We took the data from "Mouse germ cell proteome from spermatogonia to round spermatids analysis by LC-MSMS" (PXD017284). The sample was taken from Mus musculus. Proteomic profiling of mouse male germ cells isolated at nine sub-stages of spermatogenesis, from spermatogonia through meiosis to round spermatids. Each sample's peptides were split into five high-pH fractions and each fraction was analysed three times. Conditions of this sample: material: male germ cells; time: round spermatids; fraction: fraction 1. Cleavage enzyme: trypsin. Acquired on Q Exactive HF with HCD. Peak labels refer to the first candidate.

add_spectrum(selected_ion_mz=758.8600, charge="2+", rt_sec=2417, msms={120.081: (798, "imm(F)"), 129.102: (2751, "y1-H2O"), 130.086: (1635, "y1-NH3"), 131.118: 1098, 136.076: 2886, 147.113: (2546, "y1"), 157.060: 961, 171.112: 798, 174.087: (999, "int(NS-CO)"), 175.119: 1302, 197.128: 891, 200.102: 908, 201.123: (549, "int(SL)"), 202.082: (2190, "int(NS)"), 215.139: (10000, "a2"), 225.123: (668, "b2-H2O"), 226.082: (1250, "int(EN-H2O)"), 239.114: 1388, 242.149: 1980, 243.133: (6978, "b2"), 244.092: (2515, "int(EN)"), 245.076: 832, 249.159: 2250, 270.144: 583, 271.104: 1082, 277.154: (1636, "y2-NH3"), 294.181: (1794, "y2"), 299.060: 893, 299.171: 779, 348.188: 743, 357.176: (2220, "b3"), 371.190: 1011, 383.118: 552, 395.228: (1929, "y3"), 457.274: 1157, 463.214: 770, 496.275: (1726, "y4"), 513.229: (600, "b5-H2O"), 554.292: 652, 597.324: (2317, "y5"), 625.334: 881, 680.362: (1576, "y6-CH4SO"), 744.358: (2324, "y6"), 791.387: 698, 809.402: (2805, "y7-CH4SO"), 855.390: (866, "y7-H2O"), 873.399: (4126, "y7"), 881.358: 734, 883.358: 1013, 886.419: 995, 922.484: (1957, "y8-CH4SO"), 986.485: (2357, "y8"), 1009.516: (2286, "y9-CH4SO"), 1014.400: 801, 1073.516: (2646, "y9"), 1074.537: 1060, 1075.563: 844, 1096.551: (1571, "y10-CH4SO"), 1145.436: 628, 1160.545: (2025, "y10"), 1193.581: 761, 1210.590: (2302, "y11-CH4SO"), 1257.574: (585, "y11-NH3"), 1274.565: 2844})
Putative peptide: LENSSLEM(ox)TTTFK [confident, 99%]
Mods: oxidation on M8
Molecular formula: C64H105N15O25S
Calculated monoisotopic mass: 1515.7127 Da
Precursor error: -4.8 ppm
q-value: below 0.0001
Source protein: Thymocyte nuclear protein 1 (Thyn1, Q91YJ3)
Position in protein: 36-48
Taxon: Mus musculus
Order not shown by the fragments: L1-E2